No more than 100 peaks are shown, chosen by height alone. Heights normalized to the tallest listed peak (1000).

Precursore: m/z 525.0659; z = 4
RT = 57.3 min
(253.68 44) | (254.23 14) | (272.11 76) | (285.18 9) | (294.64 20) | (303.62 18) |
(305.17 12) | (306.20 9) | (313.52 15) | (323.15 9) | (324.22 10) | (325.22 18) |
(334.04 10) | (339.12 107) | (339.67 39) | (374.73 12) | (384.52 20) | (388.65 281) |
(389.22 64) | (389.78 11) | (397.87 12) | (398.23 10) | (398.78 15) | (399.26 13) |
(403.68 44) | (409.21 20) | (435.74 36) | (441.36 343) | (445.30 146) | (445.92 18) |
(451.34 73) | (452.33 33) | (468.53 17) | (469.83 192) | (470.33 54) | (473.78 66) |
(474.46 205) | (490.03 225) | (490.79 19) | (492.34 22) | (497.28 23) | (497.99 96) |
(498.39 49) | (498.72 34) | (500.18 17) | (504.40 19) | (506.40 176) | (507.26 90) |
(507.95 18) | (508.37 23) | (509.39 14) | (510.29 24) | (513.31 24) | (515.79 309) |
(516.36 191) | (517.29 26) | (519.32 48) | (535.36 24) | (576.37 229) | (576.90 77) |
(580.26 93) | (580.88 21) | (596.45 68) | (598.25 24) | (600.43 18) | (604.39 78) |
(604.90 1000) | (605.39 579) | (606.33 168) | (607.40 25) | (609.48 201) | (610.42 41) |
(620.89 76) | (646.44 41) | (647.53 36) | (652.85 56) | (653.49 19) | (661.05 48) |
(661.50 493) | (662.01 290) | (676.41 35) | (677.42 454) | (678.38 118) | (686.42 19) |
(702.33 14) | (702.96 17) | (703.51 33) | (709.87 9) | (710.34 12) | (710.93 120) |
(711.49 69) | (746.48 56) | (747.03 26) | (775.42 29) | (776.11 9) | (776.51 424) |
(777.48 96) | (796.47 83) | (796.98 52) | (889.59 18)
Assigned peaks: 272.11 y2, 409.21 y3, 506.40 y4, 469.83 y5^2, 576.37 y7^2, 604.90 y8^2, 661.50 y9^2, 441.36 y9^3, 710.93 y10^2, 746.48 y11^2, 535.36 b2, 677.42 b4, 776.51 b5, 580.26 b9^2, 796.47 b10^2, 609.48 b12^3, 678.38 b4 13C, 777.48 b5 13C
Interpretation: (+304.21)-ETAAVLGNVK(+304.21)PHPR
Confidence: 0.99
Also possible: none
PTMs: a TMTpro tag on the N-terminus and a TMTpro tag on K10 | Elemental formula: C81[13C]14H159N23[15N]4O25 | Theoretical neutral mass: 2096.2352 Da | Error: -0.3 ppm | Matched intensity: 47% | Backbone bonds with an ion: 10 of 13 | Species: Streptomyces formicae | Precursor neutral mass: 2096.234 Da | Stretches of unproven order: E1-T2, N8-V9, P13-R14

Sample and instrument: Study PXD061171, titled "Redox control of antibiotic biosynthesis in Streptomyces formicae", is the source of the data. Organism(s): Streptomyces formicae. The protease here was trypsin. The instrument was Orbitrap Eclipse, and the fragmentation method was CID. Expect fragment mass errors of up to 0.5 m/z.